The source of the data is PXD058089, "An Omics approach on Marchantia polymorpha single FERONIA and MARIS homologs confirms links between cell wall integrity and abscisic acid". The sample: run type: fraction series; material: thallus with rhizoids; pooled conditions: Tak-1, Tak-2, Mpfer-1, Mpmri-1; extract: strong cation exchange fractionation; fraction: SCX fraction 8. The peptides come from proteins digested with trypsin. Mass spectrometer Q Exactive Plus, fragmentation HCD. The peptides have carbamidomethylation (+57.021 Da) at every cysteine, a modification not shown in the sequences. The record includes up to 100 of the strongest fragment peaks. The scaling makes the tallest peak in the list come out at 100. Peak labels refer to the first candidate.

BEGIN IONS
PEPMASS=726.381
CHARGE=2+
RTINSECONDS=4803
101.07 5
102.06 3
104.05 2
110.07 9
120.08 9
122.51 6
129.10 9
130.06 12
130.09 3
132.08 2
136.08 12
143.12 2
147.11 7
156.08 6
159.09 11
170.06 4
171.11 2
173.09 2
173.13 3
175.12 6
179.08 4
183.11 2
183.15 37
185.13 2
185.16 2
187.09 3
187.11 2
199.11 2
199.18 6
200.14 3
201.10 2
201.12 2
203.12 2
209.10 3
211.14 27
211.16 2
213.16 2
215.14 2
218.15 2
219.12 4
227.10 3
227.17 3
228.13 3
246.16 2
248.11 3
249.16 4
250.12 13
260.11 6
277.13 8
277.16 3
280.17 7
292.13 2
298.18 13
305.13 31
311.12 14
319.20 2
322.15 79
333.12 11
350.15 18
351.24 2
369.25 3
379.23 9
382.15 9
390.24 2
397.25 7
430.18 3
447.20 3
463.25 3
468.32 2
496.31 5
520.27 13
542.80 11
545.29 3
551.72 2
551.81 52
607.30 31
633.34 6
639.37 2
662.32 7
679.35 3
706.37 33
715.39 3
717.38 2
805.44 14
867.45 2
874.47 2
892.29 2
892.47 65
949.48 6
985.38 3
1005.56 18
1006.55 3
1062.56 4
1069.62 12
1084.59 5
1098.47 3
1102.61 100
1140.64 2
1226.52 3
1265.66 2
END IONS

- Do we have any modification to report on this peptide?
  No, there is none to report.

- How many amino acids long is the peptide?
  14 residues long.

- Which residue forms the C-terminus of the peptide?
  K (lysine).

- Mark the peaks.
  y1 +K 147.11, y2 +A 218.15, y3 +T 319.20, y5 +GS 463.25, y6 +G 520.27, y7 +S 607.30, y8 +V 706.37, y9 +V 805.44, y10 +S 892.47, y11 +L 1005.56, y12 +P 1102.61, y12^2+ 551.81, y13 +Y 1265.66, y13^2+ 633.34, b2 +WY 350.15, b3 +P 447.20, y1-H2O 129.10, y1-NH3 130.09, y2-H2O 200.14, y2-NH3 201.12, y10-H2O 874.47, y12-H2O^2+ 542.80, a2 322.15, parent-H2O^2+ 717.38, internal TA 173.09, internal PL-CO 183.15, internal SV 187.11, internal PL 211.14, internal PLS-H2O 280.17, internal PLS 298.18, internal PLSVV 496.31, imm Y 136.08, imm W 159.09

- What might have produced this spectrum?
  WYPLSVVSGGSTAK (99%)

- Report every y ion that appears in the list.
  y1, y2, y3, y5, y6, y7, y8, y9, y10, y11, y12 and y13.

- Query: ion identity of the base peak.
  The ion y12 accounts for m/z 1102.61: the last 12 residues (PLSVVSGGSTAK), charge 1+.